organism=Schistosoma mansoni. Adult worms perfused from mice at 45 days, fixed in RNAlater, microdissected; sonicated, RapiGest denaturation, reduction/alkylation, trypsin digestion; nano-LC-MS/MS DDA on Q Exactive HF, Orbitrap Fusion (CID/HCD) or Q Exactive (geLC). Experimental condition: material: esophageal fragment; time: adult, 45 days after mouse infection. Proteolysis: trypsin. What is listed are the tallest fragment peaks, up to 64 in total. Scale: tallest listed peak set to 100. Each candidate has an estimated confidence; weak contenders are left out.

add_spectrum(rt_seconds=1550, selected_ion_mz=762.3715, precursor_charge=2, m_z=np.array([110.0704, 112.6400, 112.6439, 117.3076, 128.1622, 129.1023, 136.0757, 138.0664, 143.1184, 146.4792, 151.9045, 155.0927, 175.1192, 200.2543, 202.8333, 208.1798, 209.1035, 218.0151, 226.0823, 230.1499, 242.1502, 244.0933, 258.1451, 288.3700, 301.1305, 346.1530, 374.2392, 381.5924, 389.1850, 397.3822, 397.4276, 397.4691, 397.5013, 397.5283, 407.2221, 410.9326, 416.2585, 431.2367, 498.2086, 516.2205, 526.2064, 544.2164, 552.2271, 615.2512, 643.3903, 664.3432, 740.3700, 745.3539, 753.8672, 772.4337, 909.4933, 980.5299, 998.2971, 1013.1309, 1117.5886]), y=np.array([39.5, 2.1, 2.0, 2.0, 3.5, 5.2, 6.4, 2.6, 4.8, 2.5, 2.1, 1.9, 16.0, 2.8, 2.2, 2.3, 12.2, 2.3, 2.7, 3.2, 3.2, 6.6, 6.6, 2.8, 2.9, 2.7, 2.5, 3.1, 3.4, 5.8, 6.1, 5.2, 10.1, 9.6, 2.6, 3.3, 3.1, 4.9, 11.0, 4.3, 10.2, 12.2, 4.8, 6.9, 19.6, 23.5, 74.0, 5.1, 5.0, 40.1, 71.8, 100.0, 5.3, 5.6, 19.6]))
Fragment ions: {"110.0704": "imm H", "136.0757": "imm Y", "175.1192": "y1", "209.1035": "HA internal", "226.0823": "b2-H2O", "242.1502": "IQ internal", "244.0933": "b2", "301.1305": "YH internal", "416.2585": "y3", "498.2086": "b8^2", "516.2205": "a4", "526.2064": "b4-H2O", "544.2164": "b4", "615.2512": "b5", "643.3903": "y5", "753.8672": "prec-NH3^2", "772.4337": "y6", "909.4933": "y7", "980.5299": "y8", "1117.5886": "y9"}
Match: ENYHAHENIQLR
ID confidence: 99%
Alternative assignments: none
Formula: C65H98N22O21
Calculated monoisotopic mass: 1522.7277 Da
Precursor error: +0.5 ppm
Share of listed intensity explained: 63%
Cleavages seen: 9 of 11
Taxon: Schistosoma mansoni
Order not fixed by the main ion series: E1-N2, Q10-L11